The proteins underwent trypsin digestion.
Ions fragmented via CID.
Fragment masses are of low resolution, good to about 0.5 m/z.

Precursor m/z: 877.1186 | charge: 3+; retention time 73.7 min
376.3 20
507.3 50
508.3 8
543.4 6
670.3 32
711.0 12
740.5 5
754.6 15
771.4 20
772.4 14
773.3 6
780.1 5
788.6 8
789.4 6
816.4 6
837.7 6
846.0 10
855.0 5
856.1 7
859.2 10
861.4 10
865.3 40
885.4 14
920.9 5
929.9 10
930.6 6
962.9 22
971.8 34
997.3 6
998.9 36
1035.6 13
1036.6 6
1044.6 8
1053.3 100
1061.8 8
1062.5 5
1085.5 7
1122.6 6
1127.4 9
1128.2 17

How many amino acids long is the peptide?
Residue count: 20.

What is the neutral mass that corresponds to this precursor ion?
Computed: 2628.334 Da. Method: (m/z − 1.00728) × 3.

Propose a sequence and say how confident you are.
[+229.1629]-LSDGGLLLSYDGSSYTTYMK[+229.1629]
Estimated confidence: almost certain
Lower-ranked matches: none close

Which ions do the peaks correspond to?
y1 (376.3) | y2 (507.3) | y3 (670.3) | y4 (771.4) | y6 (1035.6) | y7 (1122.6) | y12++ (816.4) | b7 (885.4) | b9 (1085.5) | b12++ (711.0) | b13++ (754.6) | b18++ (1061.8) | b19++ (1127.4) | b17-H2O++ (971.8) | b18-H2O++ (1053.3) | b16++ or y14++ (929.9) | y2 iso1 (508.3) | y6 iso1 (1036.6)

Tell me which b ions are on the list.
b7, b9, b12, b13, b18 and b19.

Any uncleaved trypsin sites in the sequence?
No.

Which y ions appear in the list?
y1, y2, y3, y4, y6, y7 and y12.